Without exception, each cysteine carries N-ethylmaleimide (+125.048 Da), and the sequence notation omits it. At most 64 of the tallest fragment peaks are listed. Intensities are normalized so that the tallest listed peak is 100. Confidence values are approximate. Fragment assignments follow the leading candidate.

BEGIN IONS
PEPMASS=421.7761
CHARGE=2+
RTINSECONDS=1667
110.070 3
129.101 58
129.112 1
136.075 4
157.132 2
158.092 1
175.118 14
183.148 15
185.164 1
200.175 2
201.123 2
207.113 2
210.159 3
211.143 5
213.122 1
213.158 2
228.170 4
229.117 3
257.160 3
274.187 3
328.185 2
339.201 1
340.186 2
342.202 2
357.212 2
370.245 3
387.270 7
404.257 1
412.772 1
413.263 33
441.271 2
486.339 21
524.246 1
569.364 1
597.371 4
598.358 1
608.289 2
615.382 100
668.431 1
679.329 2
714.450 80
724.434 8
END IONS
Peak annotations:
129.112: immonium R
158.092: y1-17
175.118: y1
185.164: internal VL-28
200.175: a2
201.123: internal VE-28
210.159: b2-18
211.143: b2-17
213.158: internal VL
228.170: b2
229.117: internal VE
257.160: y2-17
274.187: y2
328.185: internal VEV
339.201: b3-18
340.186: b3-17
342.202: internal EVL
357.212: b3
370.245: y3-17
387.270: y3
412.772: p-18^2+
413.263: p-17^2+
441.271: internal VEVL
486.339: y4
569.364: b5
597.371: y5-18
598.358: y5-17
615.382: y5
668.431: b6
714.450: y6
Likeliest peptide: KVEVLVR (99%)
Formula: C38H71N11O10; Monoisotopic mass: 841.5385 Da; Error: -1.1 ppm; Intensity explained: 76%; Backbone bonds with an ion: 6 of 6; Stretches of unproven order: none

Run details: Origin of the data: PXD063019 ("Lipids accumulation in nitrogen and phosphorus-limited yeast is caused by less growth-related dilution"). Organisms in this study: Yarrowia lipolytica and Rhodotorula toruloides. Recorded for this sample: strain: IFO0880; material: cells; method: label-free data-dependent acquisition, Orbitrap Fusion Lumos. Digested with trypsin. The method of fragmentation was HCD.